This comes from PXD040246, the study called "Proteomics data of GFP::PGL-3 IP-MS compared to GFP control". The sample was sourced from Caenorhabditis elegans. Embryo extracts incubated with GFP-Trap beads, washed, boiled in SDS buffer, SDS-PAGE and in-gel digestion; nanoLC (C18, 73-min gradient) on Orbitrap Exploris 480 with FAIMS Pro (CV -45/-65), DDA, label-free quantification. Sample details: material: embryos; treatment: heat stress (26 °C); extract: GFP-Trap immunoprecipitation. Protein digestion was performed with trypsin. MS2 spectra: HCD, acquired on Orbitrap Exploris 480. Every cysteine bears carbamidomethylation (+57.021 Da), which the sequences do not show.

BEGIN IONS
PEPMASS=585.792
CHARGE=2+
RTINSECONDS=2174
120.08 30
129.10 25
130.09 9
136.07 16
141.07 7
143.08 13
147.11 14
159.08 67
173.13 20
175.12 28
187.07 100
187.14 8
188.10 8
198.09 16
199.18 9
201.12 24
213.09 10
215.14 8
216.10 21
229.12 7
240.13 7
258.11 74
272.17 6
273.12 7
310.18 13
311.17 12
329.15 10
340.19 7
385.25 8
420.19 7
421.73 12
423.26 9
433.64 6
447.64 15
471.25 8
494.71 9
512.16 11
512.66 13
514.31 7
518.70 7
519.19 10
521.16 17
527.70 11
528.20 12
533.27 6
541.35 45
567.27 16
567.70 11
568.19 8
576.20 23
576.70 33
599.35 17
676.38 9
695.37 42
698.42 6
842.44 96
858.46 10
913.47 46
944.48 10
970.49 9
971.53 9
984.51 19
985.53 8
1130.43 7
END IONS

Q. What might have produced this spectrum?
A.
#1 DAAAFSNALYK (firm)

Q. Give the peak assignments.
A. imm(F) = 120.08, y1-H2O = 129.10, y1-NH3 = 130.09, imm(Y) = 136.07, internal AA = 143.08, y1 = 147.11, a2 = 159.08, b2 = 187.07, b3 = 258.11, internal SNA = 273.12, y2 = 310.18, b4 = 329.15, internal AFSN = 420.19, y3 = 423.26, y6 = 695.37, y7 = 842.44, y8 = 913.47, y9 = 984.51

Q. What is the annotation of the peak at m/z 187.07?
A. m/z 187.07 corresponds to b2, i.e. the first 2 residues (DA), charge 1+.

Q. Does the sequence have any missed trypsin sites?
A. Count: 0.